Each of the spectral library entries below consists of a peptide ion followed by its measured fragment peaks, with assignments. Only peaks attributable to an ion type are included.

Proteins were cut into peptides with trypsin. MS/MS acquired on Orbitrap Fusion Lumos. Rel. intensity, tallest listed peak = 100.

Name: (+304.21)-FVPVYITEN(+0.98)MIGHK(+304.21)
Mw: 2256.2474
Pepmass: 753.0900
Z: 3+
mass_to_charge: [136.08, 215.14, 277.15, 294.69, 305.21, 323.20, 346.12, 360.19, 379.75, 424.29, 445.27, 451.32, 452.28, 459.21, 502.78, 523.36, 551.35, 588.38, 617.82, 645.40, 674.36, 719.48, 747.47, 758.49, 853.96, 882.54, 889.53, 910.54, 1004.55, 1023.62, 1133.60, 1234.64, 1347.73, 1368.74, 1499.78, 1706.92]
RelativeIntensity: [28, 4, 3, 24, 10, 24, 22, 19, 11, 5, 6, 66, 33, 7, 6, 7, 100, 27, 5, 83, 5, 5, 86, 19, 12, 6, 11, 73, 11, 20, 8, 16, 4, 17, 5, 6]
annotation: ["imm. Y", "int IT", "int YI", "y2 2+", "intact tag", "y3 2+", "int TEN(+0.98)", "int PVY", "y4 2+", "a1", "y5 2+", "y1", "b1", "int ITEN(+0.98)", "y6 2+", "a2", "b2", "y2", "y8 2+", "y3", "y9 2+", "a4", "b4", "y4", "y12 2+", "a5", "y5", "b5", "y6", "b6", "y7", "y8", "y9", "b9", "b10", "y12"]
Conf.: confident